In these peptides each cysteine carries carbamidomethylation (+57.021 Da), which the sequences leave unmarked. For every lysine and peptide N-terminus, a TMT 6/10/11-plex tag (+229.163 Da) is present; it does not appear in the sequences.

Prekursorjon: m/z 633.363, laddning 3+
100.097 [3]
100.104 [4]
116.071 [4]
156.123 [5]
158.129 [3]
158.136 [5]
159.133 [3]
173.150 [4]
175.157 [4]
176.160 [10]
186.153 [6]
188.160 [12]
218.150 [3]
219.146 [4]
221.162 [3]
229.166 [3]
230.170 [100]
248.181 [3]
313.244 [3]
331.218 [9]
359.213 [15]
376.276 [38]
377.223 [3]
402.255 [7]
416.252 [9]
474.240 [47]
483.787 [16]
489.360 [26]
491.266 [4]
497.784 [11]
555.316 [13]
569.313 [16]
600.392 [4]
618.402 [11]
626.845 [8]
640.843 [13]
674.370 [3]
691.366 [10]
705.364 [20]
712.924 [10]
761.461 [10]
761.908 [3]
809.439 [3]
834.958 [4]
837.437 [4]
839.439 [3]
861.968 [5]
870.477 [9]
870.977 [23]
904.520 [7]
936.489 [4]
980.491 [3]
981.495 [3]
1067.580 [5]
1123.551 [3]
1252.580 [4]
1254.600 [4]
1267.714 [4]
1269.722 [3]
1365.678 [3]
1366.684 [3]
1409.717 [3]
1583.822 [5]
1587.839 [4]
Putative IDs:
  EDKYE(+14.02)E(+14.02)EIK [90%]
Mods: methylation on E5 and methylation on E6
Elemental formula: C77[13C]12H143N14[15N]3O27
Calculated mass: 1897.0653 Da
Explained intensity: 60%
Bond coverage: 8 of 8
Neutral mass: 1897.067 Da
Order taken from the database: none
Fragment annotation:
100.097 [3] = ?
100.104 [4] = ?
116.071 [4] = ?
156.123 [5] = ?
158.129 [3] = ?
158.136 [5] = ?
159.133 [3] = ?
173.150 [4] = ?
175.157 [4] = ?
176.160 [10] = ?
186.153 [6] = ?
188.160 [12] = ?
218.150 [3] = ?
219.146 [4] = ?
221.162 [3] = ?
229.166 [3] = ?
230.170 [100] = cleaved tag
248.181 [3] = ?
313.244 [3] = ?
331.218 [9] = a1
359.213 [15] = b1
376.276 [38] = y1
377.223 [3] = ?
402.255 [7] = ?
416.252 [9] = b3(2+)
474.240 [47] = b2
483.787 [16] = ?
489.360 [26] = y2
491.266 [4] = ?
497.784 [11] = b4(2+)
555.316 [13] = ?
569.313 [16] = b5(2+)
600.392 [4] = y3-18
618.402 [11] = y3
626.845 [8] = ?
640.843 [13] = b6(2+)
674.370 [3] = ?
691.366 [10] = ?
705.364 [20] = b7(2+)
712.924 [10] = y7(2+)
761.461 [10] = y4
761.908 [3] = b8(2+)
809.439 [3] = ?
834.958 [4] = ?
837.437 [4] = ?
839.439 [3] = ?
861.968 [5] = ?
870.477 [9] = ?
870.977 [23] = ?
904.520 [7] = y5
936.489 [4] = ?
980.491 [3] = ?
981.495 [3] = ?
1067.580 [5] = y6
1123.551 [3] = ?
1252.580 [4] = ?
1254.600 [4] = ?
1267.714 [4] = ?
1269.722 [3] = ?
1365.678 [3] = ?
1366.684 [3] = ?
1409.717 [3] = b7
1583.822 [5] = ?
1587.839 [4] = ?

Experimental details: Sample species: Mus musculus. Conditions of this sample: strain: C57BL/6 background; material: tibialis anterior muscle; health: mixed: healthy and Duchenne muscular dystrophy models; time: 16 weeks of age; multiplexed genotypes: wild type, mdx, mdx52 (3 mice each); fraction: IEF fraction 59. Protein digestion was performed with trypsin. Fragment spectra were generated by HCD and measured on Q Exactive.